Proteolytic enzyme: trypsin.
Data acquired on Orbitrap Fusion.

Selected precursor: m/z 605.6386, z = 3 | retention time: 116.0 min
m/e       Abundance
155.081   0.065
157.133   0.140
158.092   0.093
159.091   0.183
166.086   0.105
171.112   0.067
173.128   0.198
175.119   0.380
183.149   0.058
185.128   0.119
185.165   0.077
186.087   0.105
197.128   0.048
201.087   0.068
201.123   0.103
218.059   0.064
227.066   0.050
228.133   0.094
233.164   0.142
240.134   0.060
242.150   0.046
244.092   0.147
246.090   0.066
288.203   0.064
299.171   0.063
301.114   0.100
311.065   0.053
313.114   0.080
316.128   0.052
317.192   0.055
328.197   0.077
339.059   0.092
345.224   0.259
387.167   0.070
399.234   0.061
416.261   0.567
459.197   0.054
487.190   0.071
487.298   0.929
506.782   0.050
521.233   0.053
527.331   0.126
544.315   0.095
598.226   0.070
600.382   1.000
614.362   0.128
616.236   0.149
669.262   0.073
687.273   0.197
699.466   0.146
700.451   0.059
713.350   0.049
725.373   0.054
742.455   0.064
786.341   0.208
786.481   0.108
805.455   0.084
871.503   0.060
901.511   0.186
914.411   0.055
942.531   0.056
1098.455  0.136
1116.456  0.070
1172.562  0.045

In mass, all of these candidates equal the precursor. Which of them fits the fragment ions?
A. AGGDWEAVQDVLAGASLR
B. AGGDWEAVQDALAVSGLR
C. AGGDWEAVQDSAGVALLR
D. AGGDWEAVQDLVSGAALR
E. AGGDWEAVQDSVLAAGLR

Option E. Tally of matched b and y ions: 11 for A, 12 for B, 12 for C, 12 for D and 15 for E.

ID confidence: confident
Annotation:
157.133: int. LA-28
158.092: a3
159.091: Imm-W
171.112: int. AV
175.119: y1
185.128: int. LA
186.087: b3
201.087: int. EA
228.133: int. VQ
242.150: int. AGL
244.092: int. QD
288.203: y2
299.171: int. AVQ
301.114: b4
316.128: int. WE
328.197: y3-17
345.224: y3
387.167: int. WEA
399.234: y4-17
416.261: y4
459.197: a5
487.190: b5
487.298: y5
598.226: b6-18
600.382: y6
616.236: b6
669.262: b7-18
687.273: b7
786.341: b8
786.481: y8
901.511: y9
1098.455: b11-18
1116.456: b11